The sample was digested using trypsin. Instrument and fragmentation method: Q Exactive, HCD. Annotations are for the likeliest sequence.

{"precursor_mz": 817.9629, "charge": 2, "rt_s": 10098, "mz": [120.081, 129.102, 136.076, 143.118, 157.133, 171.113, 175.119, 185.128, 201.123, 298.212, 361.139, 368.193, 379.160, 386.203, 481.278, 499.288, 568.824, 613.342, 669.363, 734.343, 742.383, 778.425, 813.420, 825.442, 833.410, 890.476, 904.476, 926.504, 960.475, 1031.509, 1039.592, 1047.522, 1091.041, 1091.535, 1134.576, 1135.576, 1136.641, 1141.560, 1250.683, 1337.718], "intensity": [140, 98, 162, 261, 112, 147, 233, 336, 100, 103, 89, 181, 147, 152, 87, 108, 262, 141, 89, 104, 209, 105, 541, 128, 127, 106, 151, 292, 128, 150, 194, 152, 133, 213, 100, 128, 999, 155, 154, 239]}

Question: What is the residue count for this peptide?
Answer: Peptide length = 15 residues.

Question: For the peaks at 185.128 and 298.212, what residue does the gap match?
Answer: The observed gap, 113.084, agrees with the residue mass of leucine or isoleucine (L/I), 113.084.

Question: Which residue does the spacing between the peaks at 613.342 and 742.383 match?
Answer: Delta = 129.041; match: glutamate (E) (residue mass 129.043).

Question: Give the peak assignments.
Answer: a(2) (157.13); y(1) (175.12); b(2) (185.13); IS internal (201.12); b(3) (298.21); AISN internal (386.20); b(5)-H2O (481.28); b(5) (499.29); y(10)²⁺ (568.82); y(5) (613.34); y(12)²⁺ (669.36); y(6) (742.38); y(7) (813.42); y(8) (926.50); y(9) (1039.59); y(10) (1136.64); y(11) (1250.68); y(12) (1337.72)

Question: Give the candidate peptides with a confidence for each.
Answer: IAISNPLLAETSHLR
Confidence: 0.99

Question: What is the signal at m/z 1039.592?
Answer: The signal at m/z 1039.592 corresponds to y(9), namely the last 9 residues (LLAETSHLR), charge 1+.